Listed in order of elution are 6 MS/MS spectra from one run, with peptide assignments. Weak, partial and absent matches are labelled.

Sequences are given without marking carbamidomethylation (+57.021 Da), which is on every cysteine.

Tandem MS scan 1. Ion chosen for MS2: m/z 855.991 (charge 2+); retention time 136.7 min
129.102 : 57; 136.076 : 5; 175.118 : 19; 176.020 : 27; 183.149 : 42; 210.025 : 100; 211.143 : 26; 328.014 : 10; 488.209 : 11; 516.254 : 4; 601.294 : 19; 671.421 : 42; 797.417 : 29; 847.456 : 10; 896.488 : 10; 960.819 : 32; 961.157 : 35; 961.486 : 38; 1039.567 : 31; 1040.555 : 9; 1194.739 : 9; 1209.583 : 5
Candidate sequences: {"MVERPVVIDGQIVVR as its M+1 isotope": "60%"}
Assigned peaks:
129.102 : 57 unassigned; 136.076 : 5 unassigned; 175.118 : 19 y1; 176.020 : 27 unassigned; 183.149 : 42 unassigned; 210.025 : 100 unassigned; 211.143 : 26 unassigned; 328.014 : 10 unassigned; 488.209 : 11 unassigned; 516.254 : 4 b4; 601.294 : 19 unassigned; 671.421 : 42 y6; 797.417 : 29 unassigned; 847.456 : 10 unassigned; 896.488 : 10 unassigned; 960.819 : 32 unassigned; 961.157 : 35 unassigned; 961.486 : 38 unassigned; 1039.567 : 31 b9; 1040.555 : 9 unassigned; 1194.739 : 9 y11; 1209.583 : 5 unassigned

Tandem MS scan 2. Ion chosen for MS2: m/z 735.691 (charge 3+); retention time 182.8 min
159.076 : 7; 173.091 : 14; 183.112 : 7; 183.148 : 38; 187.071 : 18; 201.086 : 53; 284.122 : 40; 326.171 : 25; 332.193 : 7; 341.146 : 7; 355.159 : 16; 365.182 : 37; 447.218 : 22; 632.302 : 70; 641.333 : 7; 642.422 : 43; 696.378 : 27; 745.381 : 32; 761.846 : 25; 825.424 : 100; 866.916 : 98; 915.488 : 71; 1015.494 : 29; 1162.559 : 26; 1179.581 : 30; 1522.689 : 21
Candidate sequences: {"EALSAPIDSSAFSTWHELSR as its M+1 isotope": "90%"}
Calculated monoisotopic mass: 2203.0546 Da
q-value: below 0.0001
Residues whose order the peaks leave open: E1-A2, L3-A5, P6-I7, D8-A11, S13-W15, H16-R20
Assigned peaks:
159.076 : 7 unassigned; 173.091 : 14 a2; 183.112 : 7 unassigned; 183.148 : 38 unassigned; 187.071 : 18 unassigned; 201.086 : 53 b2; 284.122 : 40 unassigned; 326.171 : 25 internal PID; 332.193 : 7 unassigned; 341.146 : 7 unassigned; 355.159 : 16 unassigned; 365.182 : 37 unassigned; 447.218 : 22 unassigned; 632.302 : 70 unassigned; 641.333 : 7 y5; 642.422 : 43 unassigned; 696.378 : 27 unassigned; 745.381 : 32 unassigned; 761.846 : 25 y13 2+; 825.424 : 100 unassigned; 866.916 : 98 y15 2+; 915.488 : 71 unassigned; 1015.494 : 29 y8; 1162.559 : 26 y9; 1179.581 : 30 unassigned; 1522.689 : 21 y13

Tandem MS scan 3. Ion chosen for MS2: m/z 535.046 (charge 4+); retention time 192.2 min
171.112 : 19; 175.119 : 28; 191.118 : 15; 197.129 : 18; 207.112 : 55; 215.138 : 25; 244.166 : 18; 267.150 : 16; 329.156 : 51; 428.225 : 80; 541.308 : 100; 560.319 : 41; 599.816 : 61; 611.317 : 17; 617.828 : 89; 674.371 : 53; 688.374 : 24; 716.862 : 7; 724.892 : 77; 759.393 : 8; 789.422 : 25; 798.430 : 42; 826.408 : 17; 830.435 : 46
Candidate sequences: {"RGDVLFTIDQDRFTLALR as its M+1 isotope": "90%"}
Calculated monoisotopic mass: 2135.1487 Da
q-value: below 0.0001
Residues whose order the peaks leave open: R1-D3, Q10-L17
Assigned peaks:
171.112 : 19 unassigned; 175.119 : 28 y1; 191.118 : 15 unassigned; 197.129 : 18 internal TI-H2O; 207.112 : 55 unassigned; 215.138 : 25 internal TI; 244.166 : 18 unassigned; 267.150 : 16 unassigned; 329.156 : 51 b3; 428.225 : 80 b4; 541.308 : 100 b5; 560.319 : 41 y9 2+; 599.816 : 61 unassigned; 611.317 : 17 unassigned; 617.828 : 89 y10 2+; 674.371 : 53 y11 2+; 688.374 : 24 b6; 716.862 : 7 unassigned; 724.892 : 77 y12 2+; 759.393 : 8 unassigned; 789.422 : 25 b7; 798.430 : 42 y13 2+; 826.408 : 17 unassigned; 830.435 : 46 unassigned

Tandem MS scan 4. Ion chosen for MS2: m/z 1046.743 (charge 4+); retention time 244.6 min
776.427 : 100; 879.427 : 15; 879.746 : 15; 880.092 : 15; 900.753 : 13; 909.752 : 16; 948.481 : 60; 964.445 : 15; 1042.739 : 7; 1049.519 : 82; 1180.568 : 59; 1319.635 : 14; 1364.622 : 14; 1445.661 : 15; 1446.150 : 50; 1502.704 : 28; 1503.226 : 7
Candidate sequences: {"QVEQSLHRFEEEIAERPEVMECYLMTGDPDYLLR as its M+1 isotope": "40%", "Q[Deamidated]VEQSLHRFEEEIAERPEVMECYLMTGDPDYLLR": "10%", "QVEQ[Deamidated]SLHRFEEEIAERPEVMECYLMTGDPDYLLR": "5%"}
Assigned peaks (top candidate):
776.427 : 100 y6; 879.427 : 15 unassigned; 879.746 : 15 unassigned; 880.092 : 15 unassigned; 900.753 : 13 unassigned; 909.752 : 16 b22 3+; 948.481 : 60 y8; 964.445 : 15 unassigned; 1042.739 : 7 unassigned; 1049.519 : 82 y9; 1180.568 : 59 y10; 1319.635 : 14 unassigned; 1364.622 : 14 unassigned; 1445.661 : 15 b23 2+; 1446.150 : 50 unassigned; 1502.704 : 28 unassigned; 1503.226 : 7 unassigned

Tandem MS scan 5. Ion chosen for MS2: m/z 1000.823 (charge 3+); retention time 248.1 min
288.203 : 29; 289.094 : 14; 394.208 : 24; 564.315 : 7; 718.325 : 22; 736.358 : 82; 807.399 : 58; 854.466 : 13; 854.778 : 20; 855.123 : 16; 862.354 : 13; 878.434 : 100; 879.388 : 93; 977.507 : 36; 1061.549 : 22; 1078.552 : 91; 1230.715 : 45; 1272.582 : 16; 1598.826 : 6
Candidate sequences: {"QFLACQMPPAQYLSTSVTVAAGDFELR": "85%", "QFLACQMPPAQYLSTTVSVAAGDFELR": "5%"}
More than one sequence is compatible with the scan.
Calculated monoisotopic mass: 2999.4521 Da
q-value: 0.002
Residues whose order the peaks leave open: Q1-M7, P8-Q11, Y12-V17, G22-D23, F24-E25, L26-R27
Assigned peaks (top candidate):
288.203 : 29 y2; 289.094 : 14 internal CQ; 394.208 : 24 internal PPAQ; 564.315 : 7 y4; 718.325 : 22 unassigned; 736.358 : 82 y6; 807.399 : 58 y7; 854.466 : 13 unassigned; 854.778 : 20 unassigned; 855.123 : 16 unassigned; 862.354 : 13 b7-NH3; 878.434 : 100 y8; 879.388 : 93 b7; 977.507 : 36 y9; 1061.549 : 22 y20 2+; 1078.552 : 91 y10; 1230.715 : 45 unassigned; 1272.582 : 16 b11; 1598.826 : 6 unassigned

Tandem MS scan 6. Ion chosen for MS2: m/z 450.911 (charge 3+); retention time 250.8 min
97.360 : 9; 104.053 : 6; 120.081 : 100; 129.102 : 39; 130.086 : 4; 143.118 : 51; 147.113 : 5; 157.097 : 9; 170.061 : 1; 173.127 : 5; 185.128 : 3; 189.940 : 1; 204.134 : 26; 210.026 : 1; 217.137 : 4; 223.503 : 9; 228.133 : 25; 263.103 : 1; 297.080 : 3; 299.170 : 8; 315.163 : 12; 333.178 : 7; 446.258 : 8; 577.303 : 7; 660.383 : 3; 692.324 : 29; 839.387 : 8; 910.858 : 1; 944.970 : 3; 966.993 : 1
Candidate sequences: {"GLGVALFDMLEGK as its M+1 isotope": "99%"}
Calculated monoisotopic mass: 1348.7061 Da
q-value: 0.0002
Residues whose order the peaks leave open: G1-G3, V4-L6
Assigned peaks:
97.360 : 9 unassigned; 104.053 : 6 immonium M; 120.081 : 100 immonium F; 129.102 : 39 y1-H2O; 130.086 : 4 y1-NH3; 143.118 : 51 a2; 147.113 : 5 y1; 157.097 : 9 internal GV; 170.061 : 1 unassigned; 173.127 : 5 unassigned; 185.128 : 3 internal AL; 189.940 : 1 unassigned; 204.134 : 26 y2; 210.026 : 1 unassigned; 217.137 : 4 unassigned; 223.503 : 9 unassigned; 228.133 : 25 b3; 263.103 : 1 internal FD; 297.080 : 3 unassigned; 299.170 : 8 unassigned; 315.163 : 12 y3-H2O; 333.178 : 7 y3; 446.258 : 8 y4; 577.303 : 7 y5; 660.383 : 3 unassigned; 692.324 : 29 y6; 839.387 : 8 y7; 910.858 : 1 unassigned; 944.970 : 3 unassigned; 966.993 : 1 unassigned

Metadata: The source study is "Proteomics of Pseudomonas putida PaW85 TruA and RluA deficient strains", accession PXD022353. Material from Pseudomonas putida KT2440 was analysed. Sample details: strain: PaW85 (KT2440 isogenic); material: whole cells; genotype: truA deletion; medium: M9 glucose + casamino acids; time: mid-log phase. The digesting enzyme was trypsin. MS/MS acquired on LTQ Orbitrap XL.